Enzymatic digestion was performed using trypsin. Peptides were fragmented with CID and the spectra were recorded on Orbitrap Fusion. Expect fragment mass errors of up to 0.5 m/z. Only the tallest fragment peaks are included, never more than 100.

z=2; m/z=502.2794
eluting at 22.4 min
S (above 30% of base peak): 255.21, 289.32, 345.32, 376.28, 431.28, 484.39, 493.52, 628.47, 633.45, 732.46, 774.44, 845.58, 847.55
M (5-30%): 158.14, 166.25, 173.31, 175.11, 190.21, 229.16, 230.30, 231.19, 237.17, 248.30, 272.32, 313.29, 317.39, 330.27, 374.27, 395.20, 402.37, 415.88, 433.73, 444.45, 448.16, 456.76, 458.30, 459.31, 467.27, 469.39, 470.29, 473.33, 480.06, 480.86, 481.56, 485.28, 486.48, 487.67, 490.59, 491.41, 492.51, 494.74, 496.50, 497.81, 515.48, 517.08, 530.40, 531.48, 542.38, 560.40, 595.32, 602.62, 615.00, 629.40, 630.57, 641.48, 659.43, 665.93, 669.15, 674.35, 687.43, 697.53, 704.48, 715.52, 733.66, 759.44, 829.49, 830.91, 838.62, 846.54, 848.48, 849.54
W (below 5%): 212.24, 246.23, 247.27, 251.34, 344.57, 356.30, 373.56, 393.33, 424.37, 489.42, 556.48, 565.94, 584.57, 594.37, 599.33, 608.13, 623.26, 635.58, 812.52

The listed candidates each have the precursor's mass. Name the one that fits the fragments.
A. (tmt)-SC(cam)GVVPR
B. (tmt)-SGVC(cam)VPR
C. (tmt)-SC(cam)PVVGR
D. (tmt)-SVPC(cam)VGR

Select B ((tmt)-SGVC(cam)VPR). A count of matched b and y ions gives 9 for A, 12 for B, 5 for C and 8 for D.

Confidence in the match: 90%
Peak identities: 493.52: p-H2O²⁺, 732.46: b5, 255.21: y2-NH3, 633.45: b4, 289.32: a1, 687.43: y6, 175.11: y1, 829.49: b6, 704.48: a5, 473.33: b3, 317.39: b1, 272.32: y2, 733.66: b5 iso1, 374.27: b2, 158.14: y1-NH3, 356.30: b2-H2O